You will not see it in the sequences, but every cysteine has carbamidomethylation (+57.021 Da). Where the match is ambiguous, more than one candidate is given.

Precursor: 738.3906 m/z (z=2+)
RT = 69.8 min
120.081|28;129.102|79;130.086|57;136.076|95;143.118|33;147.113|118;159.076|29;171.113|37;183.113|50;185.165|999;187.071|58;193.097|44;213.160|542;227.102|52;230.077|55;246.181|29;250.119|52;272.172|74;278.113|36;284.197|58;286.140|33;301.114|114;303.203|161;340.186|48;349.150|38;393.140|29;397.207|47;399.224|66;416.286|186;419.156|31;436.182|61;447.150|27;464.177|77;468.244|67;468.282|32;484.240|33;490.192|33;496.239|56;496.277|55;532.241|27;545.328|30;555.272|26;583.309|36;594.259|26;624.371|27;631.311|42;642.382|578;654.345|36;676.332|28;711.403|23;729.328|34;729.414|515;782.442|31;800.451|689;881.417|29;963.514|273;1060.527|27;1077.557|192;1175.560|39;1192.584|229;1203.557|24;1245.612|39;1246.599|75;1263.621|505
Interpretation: LVADNYASPELGVK - high
Chemical formula: C66H106N16O22 | Error: -0.1 ppm | Explained intensity: 90% | Precursor neutral mass: 1474.767 Da
Fragment assignments: y1 = 147.113, y2 = 246.181, y3 = 303.203, y4 = 416.286, y5 = 545.328, y6 = 642.382, y7 = 729.414, y8 = 800.451, y9 = 963.514, y10 = 1077.557, y11 = 1192.584, y12 = 1263.621, b2 = 213.160, b3 = 284.197, b4 = 399.224, b6 = 676.332, y1-H2O = 129.102, y1-NH3 = 130.086, y6-H2O = 624.371, y7-H2O = 711.403, y8-H2O = 782.442, y10-NH3 = 1060.527, y11-NH3 = 1175.560, y12-H2O = 1245.612, y12-NH3 = 1246.599, b5-NH3 = 496.239, a2 = 185.165, VA-CO internal = 143.118, AS internal = 159.076, VA internal = 171.113, AD internal = 187.071, PE internal = 227.102, DN internal = 230.077, NY-CO internal = 250.119, NY internal = 278.113, VAD internal = 286.140, ADN internal = 301.114, PEL internal = 340.186, NYA internal = 349.150, DNY internal = 393.140, PELG internal = 397.207, NYAS internal = 436.182, ADNY internal = 464.177, PELGV internal = 496.277, imm(Y) = 136.076

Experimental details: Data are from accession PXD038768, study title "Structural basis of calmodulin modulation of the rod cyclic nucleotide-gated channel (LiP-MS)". Source species: Bos taurus. Sample details: material: rod outer segment membranes. Proteins were subjected to digestion with trypsin. Tandem mass spectra were obtained on Orbitrap Exploris 480 by means of HCD fragmentation.